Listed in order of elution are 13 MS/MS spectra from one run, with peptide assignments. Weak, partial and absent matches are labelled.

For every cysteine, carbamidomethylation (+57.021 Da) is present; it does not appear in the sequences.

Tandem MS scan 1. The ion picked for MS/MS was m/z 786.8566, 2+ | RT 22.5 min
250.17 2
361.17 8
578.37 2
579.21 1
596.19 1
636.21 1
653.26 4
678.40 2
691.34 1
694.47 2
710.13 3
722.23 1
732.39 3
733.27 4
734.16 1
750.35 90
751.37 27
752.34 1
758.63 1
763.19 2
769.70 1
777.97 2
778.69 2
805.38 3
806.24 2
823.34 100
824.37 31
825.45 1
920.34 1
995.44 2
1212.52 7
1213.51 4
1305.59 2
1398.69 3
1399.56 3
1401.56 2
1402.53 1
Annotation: 361.17 is y3 | 653.26 is y5 | 823.34 is y7 | 995.44 is y9 | 750.35 is b8 | 1212.52 is b12 | 1398.69 is b14 | 805.38 is y7-H2O | 732.39 is b8-H2O | 733.27 is b8-NH3 | 777.97 is parent-H2O^2 | 734.16 is b8-NH3 M+1 | 751.37 is b8 M+1 | 824.37 is y7 M+1 | 1213.51 is b12 M+1 | 1399.56 is b14 M+1
Proposed sequence: GPP[+15.9949]GPRGDP[+15.9949]GYEGER
Confidence in the match: likely, 70%
Runners-up: none of these (long shot, 30%)

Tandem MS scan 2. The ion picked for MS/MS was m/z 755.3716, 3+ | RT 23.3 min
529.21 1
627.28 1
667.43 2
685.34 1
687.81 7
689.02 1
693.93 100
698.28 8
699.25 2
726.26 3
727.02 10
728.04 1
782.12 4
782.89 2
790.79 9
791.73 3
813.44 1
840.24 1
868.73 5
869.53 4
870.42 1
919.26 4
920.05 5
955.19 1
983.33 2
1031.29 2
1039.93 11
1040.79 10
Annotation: 698.28 is y14^2 | 726.26 is y15^2 | 790.79 is y16^2 | 868.73 is y18^2 | 919.26 is y19^2 | 1039.93 is y22^2
Proposed sequence: GEP[+15.9949]GATGVQGPP[+15.9949]GPAGEEGKRGAR
Confidence in the match: long shot, 35%
Runners-up: none of these (likely, 65%)

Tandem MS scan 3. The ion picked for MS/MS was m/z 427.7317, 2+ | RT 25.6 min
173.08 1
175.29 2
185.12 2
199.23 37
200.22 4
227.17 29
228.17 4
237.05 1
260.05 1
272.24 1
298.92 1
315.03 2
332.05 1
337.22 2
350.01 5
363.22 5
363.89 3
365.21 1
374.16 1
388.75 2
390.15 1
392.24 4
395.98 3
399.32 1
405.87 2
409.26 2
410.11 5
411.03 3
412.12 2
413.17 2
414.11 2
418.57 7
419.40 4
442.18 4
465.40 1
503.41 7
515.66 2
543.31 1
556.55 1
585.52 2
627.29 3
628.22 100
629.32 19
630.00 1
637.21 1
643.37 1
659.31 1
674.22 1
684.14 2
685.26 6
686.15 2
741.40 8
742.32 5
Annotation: -
Proposed sequence: none found

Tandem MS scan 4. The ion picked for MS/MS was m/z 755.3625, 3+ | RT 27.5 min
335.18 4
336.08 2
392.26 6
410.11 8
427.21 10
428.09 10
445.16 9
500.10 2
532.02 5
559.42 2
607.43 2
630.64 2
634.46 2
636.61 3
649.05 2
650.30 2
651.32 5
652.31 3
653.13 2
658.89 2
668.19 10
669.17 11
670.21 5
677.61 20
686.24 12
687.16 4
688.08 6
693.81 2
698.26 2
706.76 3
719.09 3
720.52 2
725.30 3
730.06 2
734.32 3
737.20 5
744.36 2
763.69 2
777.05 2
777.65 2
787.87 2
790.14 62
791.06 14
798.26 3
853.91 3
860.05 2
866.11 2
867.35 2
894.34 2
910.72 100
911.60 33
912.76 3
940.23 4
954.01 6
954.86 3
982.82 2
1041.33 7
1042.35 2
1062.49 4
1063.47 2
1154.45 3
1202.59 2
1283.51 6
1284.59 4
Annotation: 698.26 is y8 | 1062.49 is y12 | 677.61 is y15^2 | 790.14 is y18^2 | 853.91 is y20^2 | 954.01 is y22^2 | 686.24 is b8 | 1202.59 is b14 | 650.30 is b15^2 | 669.17 is b8-NH3 | 894.34 is b11-NH3 | 427.21 is y5-H2O or b5-H2O | 445.16 is y5 or b5 | 668.19 is b8-H2O or y15-H2O^2 | 910.72 is y21^2 or b21^2 | 670.21 is b8-NH3 M+1 | 687.16 is b8 M+1 | 1063.47 is y12 M+1
Proposed sequence: GENGSP[+15.9949]GAPGAPGHPGPP[+15.9949]GPVGPSGK
Confidence in the match: long shot, 20%
Runners-up: GENGSP[+15.9949]GAPGAPGHP[+15.9949]GPPGPVGPSGK (long shot, 15%); none of these (likely, 65%)

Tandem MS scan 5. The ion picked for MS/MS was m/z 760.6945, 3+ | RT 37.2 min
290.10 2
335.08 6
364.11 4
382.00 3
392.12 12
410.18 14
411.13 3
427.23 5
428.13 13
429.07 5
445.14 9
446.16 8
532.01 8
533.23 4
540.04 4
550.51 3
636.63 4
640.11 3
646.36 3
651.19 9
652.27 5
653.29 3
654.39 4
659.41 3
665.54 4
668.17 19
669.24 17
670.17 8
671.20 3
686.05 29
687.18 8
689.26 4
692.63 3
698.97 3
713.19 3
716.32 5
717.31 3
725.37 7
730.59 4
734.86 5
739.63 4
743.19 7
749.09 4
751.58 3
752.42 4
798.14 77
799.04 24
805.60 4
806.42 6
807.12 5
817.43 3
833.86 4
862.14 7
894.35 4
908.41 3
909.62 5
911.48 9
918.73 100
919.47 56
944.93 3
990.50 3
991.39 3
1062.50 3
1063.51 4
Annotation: -
Proposed sequence: no peptide assigned

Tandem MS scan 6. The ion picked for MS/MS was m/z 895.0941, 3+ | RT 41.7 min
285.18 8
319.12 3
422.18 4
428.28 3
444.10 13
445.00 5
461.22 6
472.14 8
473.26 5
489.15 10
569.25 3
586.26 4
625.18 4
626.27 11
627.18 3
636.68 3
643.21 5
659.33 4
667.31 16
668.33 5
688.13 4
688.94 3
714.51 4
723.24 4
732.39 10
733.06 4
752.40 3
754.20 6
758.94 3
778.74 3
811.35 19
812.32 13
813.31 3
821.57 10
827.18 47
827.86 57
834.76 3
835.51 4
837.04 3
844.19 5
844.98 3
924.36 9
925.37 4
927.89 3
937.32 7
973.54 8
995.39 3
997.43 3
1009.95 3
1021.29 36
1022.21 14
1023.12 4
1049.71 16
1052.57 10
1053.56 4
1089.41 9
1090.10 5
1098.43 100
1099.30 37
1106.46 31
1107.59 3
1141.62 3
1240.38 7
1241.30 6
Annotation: 667.31 is y7 | 811.35 is y9 | 924.36 is y10 | 995.39 is y11 | 1052.57 is y12 | 659.33 is y14^2 | 758.94 is y17^2 | 1021.29 is y23^2 | 1049.71 is y24^2 | 1098.43 is y25^2 | 732.39 is y25^3 | 827.18 is y28^3 | 489.15 is b5 | 586.26 is b6 | 643.21 is b7 | 997.43 is b11 | 752.40 is b17^2 | 472.14 is b5-NH3 | 569.25 is b6-NH3 | 625.18 is b7-H2O | 626.27 is b7-NH3 | 1089.41 is y25-NH3^2 or y25-H2O^2 | 627.18 is b7-NH3 M+1 | 668.33 is y7 M+1 | 925.37 is y10 M+1 | 1053.56 is y12 M+1
Proposed sequence: GFP[+15.9949]GNPGPP[+15.9949]GSP[+15.9949]GAAGHQGAIGSP[+15.9949]GPAGPR
Confidence in the match: toss-up, 50%
Runners-up: GFPGNP[+15.9949]GPP[+15.9949]GSP[+15.9949]GAAGHQGAIGSP[+15.9949]GPAGPR (long shot, 10%); none of these (toss-up, 40%)

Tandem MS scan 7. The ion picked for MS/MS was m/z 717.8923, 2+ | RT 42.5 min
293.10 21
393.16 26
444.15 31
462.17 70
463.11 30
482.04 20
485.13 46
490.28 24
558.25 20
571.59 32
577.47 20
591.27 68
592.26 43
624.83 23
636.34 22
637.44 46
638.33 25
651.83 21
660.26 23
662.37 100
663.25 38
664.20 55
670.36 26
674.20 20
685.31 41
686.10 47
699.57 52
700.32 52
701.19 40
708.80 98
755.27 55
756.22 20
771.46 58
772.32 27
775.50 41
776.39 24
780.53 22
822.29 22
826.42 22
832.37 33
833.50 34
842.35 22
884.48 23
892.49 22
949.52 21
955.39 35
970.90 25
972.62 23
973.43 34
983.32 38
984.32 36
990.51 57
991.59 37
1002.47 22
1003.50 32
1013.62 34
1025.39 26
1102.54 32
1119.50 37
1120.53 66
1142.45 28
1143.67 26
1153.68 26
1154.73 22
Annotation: 637.44 is y5 | 771.46 is y6 | 884.48 is y7 | 1013.62 is y8 | 1142.45 is y9 | 293.10 is b2 | 664.20 is b5 | 1153.68 is b9 | 577.47 is b9^2 | 393.16 is y3-H2O | 636.34 is y10^2 or a5 | 708.80 is parent-H2O^2 | 772.32 is y6 M+1 | 1154.73 is b9 M+1
Proposed sequence: YEEEIK[+6.0201]LLEEK[+6.0201]
Confidence in the match: near certain, 99%
Theoretical neutral mass: 1433.7692 Da
Precursor error: +0.6 ppm
Bonds covered: 6 of 10

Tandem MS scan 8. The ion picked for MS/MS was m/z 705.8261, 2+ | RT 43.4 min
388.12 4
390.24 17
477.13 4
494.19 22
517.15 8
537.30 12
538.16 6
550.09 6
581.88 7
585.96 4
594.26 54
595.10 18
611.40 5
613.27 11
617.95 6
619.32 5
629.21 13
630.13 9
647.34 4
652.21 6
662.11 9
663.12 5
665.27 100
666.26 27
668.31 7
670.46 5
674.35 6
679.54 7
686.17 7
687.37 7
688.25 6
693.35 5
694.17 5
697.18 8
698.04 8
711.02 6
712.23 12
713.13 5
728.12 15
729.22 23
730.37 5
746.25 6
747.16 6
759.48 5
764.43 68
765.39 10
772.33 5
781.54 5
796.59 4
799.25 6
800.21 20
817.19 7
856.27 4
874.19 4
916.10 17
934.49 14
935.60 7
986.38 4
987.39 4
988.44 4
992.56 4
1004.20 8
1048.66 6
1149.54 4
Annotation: 390.24 is y3 | 537.30 is y4 | 594.26 is y5 | 665.27 is y6 | 764.43 is y7 | 934.49 is y9 | 477.13 is b4 | 746.25 is b7 | 1149.54 is b11 | 517.15 is b5-NH3 | 629.21 is b6-H2O | 729.22 is b7-NH3 | 799.25 is b8-H2O | 856.27 is b9-H2O | 595.10 is y5 M+1 | 666.26 is y6 M+1 | 730.37 is b7-NH3 M+1 | 765.39 is y7 M+1 | 935.60 is y9 M+1
Proposed sequence: CSNN[+0.9840]GLVAGFQSR
Confidence in the match: likely, 65%
Runners-up: CSN[+0.9840]NGLVAGFQSR (long shot, 30%)

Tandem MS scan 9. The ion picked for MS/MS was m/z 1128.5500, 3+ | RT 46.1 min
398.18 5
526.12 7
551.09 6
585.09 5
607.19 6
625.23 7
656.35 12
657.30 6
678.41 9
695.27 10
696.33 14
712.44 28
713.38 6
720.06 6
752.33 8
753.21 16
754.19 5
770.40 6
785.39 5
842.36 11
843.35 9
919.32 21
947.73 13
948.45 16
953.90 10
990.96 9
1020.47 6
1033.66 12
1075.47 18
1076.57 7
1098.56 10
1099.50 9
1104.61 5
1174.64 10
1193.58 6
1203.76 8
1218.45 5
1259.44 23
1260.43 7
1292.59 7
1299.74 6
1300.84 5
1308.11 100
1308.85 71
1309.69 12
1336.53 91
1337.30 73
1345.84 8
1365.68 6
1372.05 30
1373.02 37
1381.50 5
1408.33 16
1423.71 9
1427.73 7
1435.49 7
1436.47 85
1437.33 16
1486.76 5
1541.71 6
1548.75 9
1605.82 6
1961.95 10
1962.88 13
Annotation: 656.35 is y7 | 785.39 is y8 | 842.36 is y9 | 1098.56 is y12 | 720.06 is y16^2 | 919.32 is y20^2 | 947.73 is y21^2 | 1075.47 is y24^2 | 1259.44 is y28^2 | 1308.11 is y29^2 | 1336.53 is y30^2 | 1372.05 is y31^2 | 770.40 is b10 | 1292.59 is b16 | 1541.71 is b36^2 | 1193.58 is y27-H2O^2 | 398.18 is b5-NH3 | 625.23 is b8-NH3 | 696.33 is b9-NH3 | 752.33 is b10-H2O | 753.21 is b10-NH3 | 1020.47 is b13-NH3 | 1218.45 is b15-NH3 | 695.27 is b9-H2O or b17^2 | 657.30 is y7 M+1 | 754.19 is b10-NH3 M+1 | 1099.50 is y12 M+1
Proposed sequence: GNDGAVGAAGPP[+15.9949]GPTGPTGPPGFP[+15.9949]GAVGAKGEAGPQGAR
Confidence in the match: long shot, 25%
Runners-up: GNDGAVGAAGPP[+15.9949]GPTGPTGPP[+15.9949]GFPGAVGAKGEAGPQGAR (long shot, 10%); none of these (likely, 65%)

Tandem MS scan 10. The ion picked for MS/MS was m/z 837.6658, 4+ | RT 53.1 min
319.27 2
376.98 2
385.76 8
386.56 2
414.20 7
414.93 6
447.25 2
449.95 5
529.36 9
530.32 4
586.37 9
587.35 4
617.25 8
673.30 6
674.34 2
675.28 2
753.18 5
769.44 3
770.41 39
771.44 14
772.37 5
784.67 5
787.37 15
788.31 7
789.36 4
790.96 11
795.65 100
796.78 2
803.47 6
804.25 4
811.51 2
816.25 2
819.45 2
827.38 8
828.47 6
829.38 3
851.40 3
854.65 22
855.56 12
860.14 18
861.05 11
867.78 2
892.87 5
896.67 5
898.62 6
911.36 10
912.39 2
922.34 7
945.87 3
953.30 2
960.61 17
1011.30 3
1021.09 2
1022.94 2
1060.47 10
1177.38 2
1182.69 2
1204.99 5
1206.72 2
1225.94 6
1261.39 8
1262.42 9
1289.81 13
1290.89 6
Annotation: 319.27 is y3 | 529.36 is y5 | 586.37 is y6 | 673.30 is y7 | 770.41 is y8 | 385.76 is y8^2 | 827.38 is y9 | 911.36 is y30^3 | 617.25 is b6 | 787.37 is b8 | 1182.69 is b13 | 1261.39 is b27^2 | 1289.81 is b28^2 | 860.14 is b28^3 | 769.44 is b8-H2O | 530.32 is y5 M+1 | 587.35 is y6 M+1 | 771.44 is y8 M+1 | 788.31 is b8 M+1
Proposed sequence: GLP[+15.9949]GEFGLP[+15.9949]GPAGPRGERGTP[+15.9949]GESGAAGPSGPIGSR
Confidence in the match: long shot, 30%
Runners-up: none of these (likely, 70%)

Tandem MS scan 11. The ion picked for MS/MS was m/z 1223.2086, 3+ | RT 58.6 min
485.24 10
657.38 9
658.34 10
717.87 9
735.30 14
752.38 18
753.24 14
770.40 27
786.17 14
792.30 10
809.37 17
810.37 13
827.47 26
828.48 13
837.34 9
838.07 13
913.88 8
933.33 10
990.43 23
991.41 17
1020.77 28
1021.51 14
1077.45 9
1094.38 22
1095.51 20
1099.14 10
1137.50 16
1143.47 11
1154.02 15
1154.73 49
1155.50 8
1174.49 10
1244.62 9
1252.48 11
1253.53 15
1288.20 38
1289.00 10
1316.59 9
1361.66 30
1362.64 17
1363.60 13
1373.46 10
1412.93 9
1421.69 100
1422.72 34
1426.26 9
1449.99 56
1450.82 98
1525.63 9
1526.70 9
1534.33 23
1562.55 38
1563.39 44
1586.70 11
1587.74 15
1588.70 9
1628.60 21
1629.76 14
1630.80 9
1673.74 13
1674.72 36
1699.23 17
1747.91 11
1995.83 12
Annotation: 485.24 is y3 | 657.38 is y5 | 786.17 is y6 | 933.33 is y7 | 990.43 is y8 | 1137.50 is y9 | 1252.48 is y10 | 1586.70 is y14 | 1673.74 is y15 | 837.34 is y15^2 | 1020.77 is y19^2 | 1154.02 is y22^2 | 1449.99 is y29^2 | 1562.55 is y32^2 | 770.40 is b9 | 827.47 is b10 | 1094.38 is b13 | 1361.66 is b16 | 1628.60 is b19 | 752.38 is b9-H2O | 809.37 is b10-H2O | 1077.45 is b13-NH3 | 1174.49 is b14-NH3 | 828.48 is b10 M+1 | 991.41 is y8 M+1 | 1362.64 is b16 M+1 | 1629.76 is b19 M+1
Proposed sequence: GSQGSQGPAGPP[+15.9949]GPP[+15.9949]GPP[+15.9949]GPP[+15.9949]GVSGGGYDFGFEGDFYR
Confidence in the match: long shot, 30%
Runners-up: none of these (likely, 70%)

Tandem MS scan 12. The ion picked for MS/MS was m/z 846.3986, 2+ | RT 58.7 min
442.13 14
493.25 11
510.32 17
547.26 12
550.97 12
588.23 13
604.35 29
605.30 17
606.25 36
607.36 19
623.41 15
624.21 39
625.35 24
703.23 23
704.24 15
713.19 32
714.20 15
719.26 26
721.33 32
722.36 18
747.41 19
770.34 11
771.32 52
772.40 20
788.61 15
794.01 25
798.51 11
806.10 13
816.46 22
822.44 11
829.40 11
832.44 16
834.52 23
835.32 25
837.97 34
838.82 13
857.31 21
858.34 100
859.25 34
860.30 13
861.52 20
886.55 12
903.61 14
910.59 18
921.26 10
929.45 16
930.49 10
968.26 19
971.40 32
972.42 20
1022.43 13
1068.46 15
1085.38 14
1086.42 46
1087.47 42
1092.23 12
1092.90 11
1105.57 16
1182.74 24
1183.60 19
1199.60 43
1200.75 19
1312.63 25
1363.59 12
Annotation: 510.32 is y4 | 624.21 is y5 | 771.32 is y6 | 858.34 is y7 | 971.40 is y8 | 1086.42 is y9 | 1199.60 is y10 | 493.25 is b4 | 606.25 is b5 | 721.33 is b6 | 834.52 is b7 | 1068.46 is b9 | 588.23 is b5-H2O | 703.23 is b6-H2O | 816.46 is b7-H2O | 607.36 is b5 M+1 | 722.36 is b6 M+1 | 772.40 is y6 M+1 | 859.25 is y7 M+1 | 972.42 is y8 M+1 | 1200.75 is y10 M+1
Proposed sequence: SLEYLDLSFNQ[+0.9840]M[+15.9949]SK
Confidence in the match: likely, 70%
Runners-up: SLEYLDLSFN[+0.9840]QM[+15.9949]SK (long shot, 25%)

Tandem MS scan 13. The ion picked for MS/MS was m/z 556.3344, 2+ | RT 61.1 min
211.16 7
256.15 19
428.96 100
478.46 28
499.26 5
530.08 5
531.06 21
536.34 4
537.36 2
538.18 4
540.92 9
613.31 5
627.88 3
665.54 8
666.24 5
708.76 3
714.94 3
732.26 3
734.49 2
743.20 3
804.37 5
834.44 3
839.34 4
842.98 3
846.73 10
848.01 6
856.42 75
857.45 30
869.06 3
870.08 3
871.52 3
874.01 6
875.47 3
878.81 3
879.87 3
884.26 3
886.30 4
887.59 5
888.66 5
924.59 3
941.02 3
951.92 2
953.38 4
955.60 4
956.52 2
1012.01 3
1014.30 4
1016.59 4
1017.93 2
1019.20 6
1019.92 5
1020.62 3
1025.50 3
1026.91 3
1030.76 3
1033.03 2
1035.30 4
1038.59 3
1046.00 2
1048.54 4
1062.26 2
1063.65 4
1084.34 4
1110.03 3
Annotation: 499.26 is y4 | 856.42 is y7 | 428.96 is y7^2 | 955.60 is y8 | 478.46 is y8^2 | 256.15 is b3 | 613.31 is b6 | 871.52 is b8-NH3 | 857.45 is y7 M+1 | 956.52 is y8 M+1
Proposed sequence: GVVPFIFQAK[+6.0201]
Confidence in the match: toss-up, 60%
Runners-up: none of these (toss-up, 40%)

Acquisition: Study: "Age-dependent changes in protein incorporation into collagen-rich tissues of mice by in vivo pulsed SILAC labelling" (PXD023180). The sample was prepared from Mus musculus. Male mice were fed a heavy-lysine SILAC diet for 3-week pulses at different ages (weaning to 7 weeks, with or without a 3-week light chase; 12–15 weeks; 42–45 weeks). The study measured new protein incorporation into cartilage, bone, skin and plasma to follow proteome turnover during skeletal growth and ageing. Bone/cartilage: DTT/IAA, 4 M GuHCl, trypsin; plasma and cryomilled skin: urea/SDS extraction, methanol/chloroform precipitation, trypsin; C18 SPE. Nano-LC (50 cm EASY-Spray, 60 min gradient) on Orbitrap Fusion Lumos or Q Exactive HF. Digestion was done with trypsin. Fragmentation was done with CID. Fragment m/z values are accurate only to about 0.5.